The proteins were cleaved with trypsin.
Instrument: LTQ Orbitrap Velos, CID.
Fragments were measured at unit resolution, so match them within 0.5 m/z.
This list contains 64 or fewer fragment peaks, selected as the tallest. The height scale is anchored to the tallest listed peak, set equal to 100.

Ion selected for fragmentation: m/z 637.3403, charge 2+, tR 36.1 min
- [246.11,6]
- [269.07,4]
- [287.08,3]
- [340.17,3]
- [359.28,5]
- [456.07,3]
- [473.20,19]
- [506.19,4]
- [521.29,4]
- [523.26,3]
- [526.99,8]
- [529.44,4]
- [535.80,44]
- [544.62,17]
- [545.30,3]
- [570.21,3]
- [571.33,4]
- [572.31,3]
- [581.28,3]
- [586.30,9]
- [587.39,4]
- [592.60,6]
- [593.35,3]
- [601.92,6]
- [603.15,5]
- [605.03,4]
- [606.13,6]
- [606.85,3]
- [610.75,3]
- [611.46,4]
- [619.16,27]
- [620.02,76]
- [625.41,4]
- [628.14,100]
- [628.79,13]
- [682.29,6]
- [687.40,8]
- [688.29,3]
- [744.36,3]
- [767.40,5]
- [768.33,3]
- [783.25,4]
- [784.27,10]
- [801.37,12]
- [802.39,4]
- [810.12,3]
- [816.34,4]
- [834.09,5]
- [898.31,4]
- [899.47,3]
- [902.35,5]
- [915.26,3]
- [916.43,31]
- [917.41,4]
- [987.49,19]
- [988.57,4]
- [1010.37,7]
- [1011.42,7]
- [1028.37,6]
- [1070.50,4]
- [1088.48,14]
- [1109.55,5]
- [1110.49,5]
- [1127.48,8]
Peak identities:
y2 +VK 246.11
y3 +I 359.28
y5 +LN 586.30
y6 +T 687.40
y7 +N 801.37
y8 +D 916.43
y9 +A 987.49
y10 +T 1088.48
y10 2+ 544.62
b3 +ANT 287.08
b9 915.26
b10 +I 1028.37
b11 +V 1127.48
y10-H2O 1070.50
y10-H2O 2+ 535.80
b3-H2O 269.07
b4-H2O 340.17
b5-NH3 456.07
b6-NH3 570.21
b8-H2O 783.25
b8-NH3 784.27
b9-NH3 898.31
b10-H2O 1010.37
b10-NH3 1011.42
b11-H2O 1109.55
b11-NH3 1110.49
y4 or b5 473.20
precursor-H2O 2+ 628.14
y5 isotope 587.39
y7 isotope 802.39
y8 isotope 917.41
y9 isotope 988.57
Best match: ANTADNTLNIVK
P(correct): 99%
PTMs: none
Calculated monoisotopic mass: 1272.6674 Da
Mass error: -1.0 ppm
Matched intensity: 62%
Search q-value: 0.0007
Precursor neutral mass: 1272.666 Da